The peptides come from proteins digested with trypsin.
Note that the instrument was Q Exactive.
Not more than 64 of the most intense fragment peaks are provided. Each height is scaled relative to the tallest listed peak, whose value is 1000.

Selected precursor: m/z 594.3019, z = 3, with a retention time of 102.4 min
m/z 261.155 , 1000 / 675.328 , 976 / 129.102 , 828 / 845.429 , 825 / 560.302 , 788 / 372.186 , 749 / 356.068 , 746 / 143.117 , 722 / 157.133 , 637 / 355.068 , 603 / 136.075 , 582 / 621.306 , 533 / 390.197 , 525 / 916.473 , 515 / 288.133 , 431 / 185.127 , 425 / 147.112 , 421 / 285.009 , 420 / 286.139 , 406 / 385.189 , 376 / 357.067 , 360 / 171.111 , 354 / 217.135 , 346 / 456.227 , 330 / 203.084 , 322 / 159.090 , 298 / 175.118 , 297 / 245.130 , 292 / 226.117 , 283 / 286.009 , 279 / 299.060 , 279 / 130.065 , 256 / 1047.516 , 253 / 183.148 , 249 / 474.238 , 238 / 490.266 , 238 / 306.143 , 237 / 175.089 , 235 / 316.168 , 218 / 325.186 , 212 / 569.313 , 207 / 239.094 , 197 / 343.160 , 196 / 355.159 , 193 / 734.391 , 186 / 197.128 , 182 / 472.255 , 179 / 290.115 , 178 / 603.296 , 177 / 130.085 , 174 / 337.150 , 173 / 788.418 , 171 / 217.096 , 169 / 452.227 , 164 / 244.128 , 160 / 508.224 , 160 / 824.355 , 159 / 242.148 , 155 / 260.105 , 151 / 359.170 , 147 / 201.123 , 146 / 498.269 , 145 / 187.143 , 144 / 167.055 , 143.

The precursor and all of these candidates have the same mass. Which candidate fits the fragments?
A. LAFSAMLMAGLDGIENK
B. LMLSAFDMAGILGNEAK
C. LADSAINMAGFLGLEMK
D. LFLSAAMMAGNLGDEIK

Result: A, LAFSAMLMAGLDGIENK. How many b and y ions does each candidate match? 13 for A, 2 for B, 2 for C and 7 for D.

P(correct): 0.99
Annotation: y1-H2O (129.102), y1-NH3 (130.085), internal GL-CO (143.117), y1 (147.112), a2 (157.133), internal GL (171.111), internal AM-CO (175.089), b2 (185.127), internal AM (203.084), internal ML-CO (217.135), internal AGL (242.148), y2-NH3 (244.128), internal ML (245.130), internal MAG (260.105), y2 (261.155), internal GLD (286.139), internal AFS-H2O (288.133), internal SAM (290.115), internal AFS (306.143), internal AML (316.168), internal GLDG (343.160), y3-H2O (372.186), y3 (390.197), b5-H2O (472.255), b5 (490.266), y5 (560.302), b6-H2O (603.296), b6 (621.306), y6 (675.328), b7 (734.391), y7 (788.418), y8 (845.429), y9 (916.473), y10 (1047.516)